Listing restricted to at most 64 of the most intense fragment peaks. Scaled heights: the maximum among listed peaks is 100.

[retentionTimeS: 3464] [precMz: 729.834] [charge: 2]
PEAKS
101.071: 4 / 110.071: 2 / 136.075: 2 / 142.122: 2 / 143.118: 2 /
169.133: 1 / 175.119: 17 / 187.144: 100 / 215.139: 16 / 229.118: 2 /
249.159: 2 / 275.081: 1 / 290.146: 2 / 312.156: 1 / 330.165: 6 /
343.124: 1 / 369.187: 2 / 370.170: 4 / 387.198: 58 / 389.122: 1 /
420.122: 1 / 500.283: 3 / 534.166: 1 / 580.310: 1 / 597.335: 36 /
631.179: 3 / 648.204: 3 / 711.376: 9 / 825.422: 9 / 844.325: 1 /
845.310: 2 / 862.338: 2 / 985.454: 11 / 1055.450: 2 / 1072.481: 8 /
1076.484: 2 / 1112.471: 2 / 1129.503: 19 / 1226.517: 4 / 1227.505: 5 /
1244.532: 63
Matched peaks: 175.119 is y(1)+, 290.146 is y(2)+, 387.198 is y(3)+, 500.283 is y(4)+, 597.335 is y(5)+, 711.376 is y(6)+, 825.422 is y(7)+, 985.454 is y(8)+, 1129.503 is y(10)+, 1244.532 is y(11)+, 215.139 is b(2)+, 330.165 is b(3)+, 862.338 is b(8)+, 1072.481 is b(10)+, 369.187 is y(3)-H2O+, 370.170 is y(3)-NH3+, 580.310 is y(5)-NH3+, 1112.471 is y(10)-NH3+, 1226.517 is y(11)-H2O+, 1227.505 is y(11)-NH3+, 312.156 is b(3)-H2O+, 844.325 is b(8)-H2O+, 845.310 is b(8)-NH3+, 1055.450 is b(10)-NH3+, 187.144 is a(2)+, 229.118 is int ID, 275.081 is int C(+57.02)N, 389.122 is int C(+57.02)NN
Putative peptide: TIDGSC(+57.02)NNPLPDR
Match confidence: 99%
Mods: carbamidomethylation on C6 | Molecular formula: C58H95N19O23S | Share of listed intensity explained: 93% | Bond coverage: 10 of 12 | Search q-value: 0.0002 | Measured neutral mass: 1457.653 Da

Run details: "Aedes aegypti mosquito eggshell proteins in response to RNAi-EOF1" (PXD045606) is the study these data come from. Source species: Aedes aegypti aegypti. Sample conditions: material: eggshell from mature ovarian follicles; extract: 6 M guanidine hydrochloride extraction, gel band; time: 4 days after blood meal. For digestion, trypsin was used. Mass spectrometer: Q Exactive Plus.